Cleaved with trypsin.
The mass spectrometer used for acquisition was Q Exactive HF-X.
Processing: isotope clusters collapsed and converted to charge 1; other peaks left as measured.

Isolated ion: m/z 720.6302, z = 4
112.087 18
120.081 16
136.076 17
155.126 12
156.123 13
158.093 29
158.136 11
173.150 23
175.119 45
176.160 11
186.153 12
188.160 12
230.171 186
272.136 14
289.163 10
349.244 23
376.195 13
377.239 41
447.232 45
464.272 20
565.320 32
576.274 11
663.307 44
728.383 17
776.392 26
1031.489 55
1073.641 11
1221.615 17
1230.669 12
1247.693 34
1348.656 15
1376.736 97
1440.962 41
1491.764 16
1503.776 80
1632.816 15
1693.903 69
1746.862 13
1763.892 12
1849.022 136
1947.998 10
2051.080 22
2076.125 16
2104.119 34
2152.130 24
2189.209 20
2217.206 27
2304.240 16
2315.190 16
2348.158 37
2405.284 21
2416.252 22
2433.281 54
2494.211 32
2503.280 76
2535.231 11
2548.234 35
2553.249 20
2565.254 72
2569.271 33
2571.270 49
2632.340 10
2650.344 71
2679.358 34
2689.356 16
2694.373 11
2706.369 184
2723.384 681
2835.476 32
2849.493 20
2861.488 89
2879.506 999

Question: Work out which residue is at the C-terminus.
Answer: That is arginine (R).

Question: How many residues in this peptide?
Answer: The peptide has 20 residues.

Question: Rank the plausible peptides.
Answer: [TMT6plex]-FSTYTSDK[TMT6plex]DENK[TMT6plex]LSEASGGR
Probability: 0.99

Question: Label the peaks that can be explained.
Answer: 2879.506 is prec, 230.171 is tag ion, 1849.022 is y13, 1376.736 is y11, 1503.776 is b9, 2503.280 is y19, 1031.489 is b7, 2433.281 is b15, 447.232 is y5, 175.119 is y1, 663.307 is y7, 377.239 is b1, 1247.693 is y10, 2104.119 is b12, 565.320 is b3, 158.093 is y1-NH3, 2217.206 is b13, 776.392 is y8, 2152.130 is y16, 349.244 is a1, 2416.252 is y18, 2051.080 is y15, 2405.284 is a15, 464.272 is b2, 2189.209 is a13, 112.087 is R-NH3 immonium, 728.383 is b4, 136.076 is Y immonium, 2076.125 is a12, 2315.190 is y17, 120.081 is F immonium, 2304.240 is b14, 1491.764 is y12, 1632.816 is b10, 272.136 is y3-NH3, 376.195 is y4, 1746.862 is b11, 1230.669 is y10-NH3, 576.274 is y6, 289.163 is y3

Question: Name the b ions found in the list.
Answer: b1, b2, b3, b4, b7, b9, b10, b11, b12, b13, b14 and b15.

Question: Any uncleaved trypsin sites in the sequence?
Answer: The chain stayed uncut after K8 and K12, which makes 2.

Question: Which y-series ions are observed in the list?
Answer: y1, y3, y4, y5, y6, y7, y8, y10, y11, y12, y13, y15, y16, y17, y18 and y19.

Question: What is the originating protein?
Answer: Zinc finger CCCH domain-containing protein 15 (ZC3H15, Q8WU90), residues 355 to 374.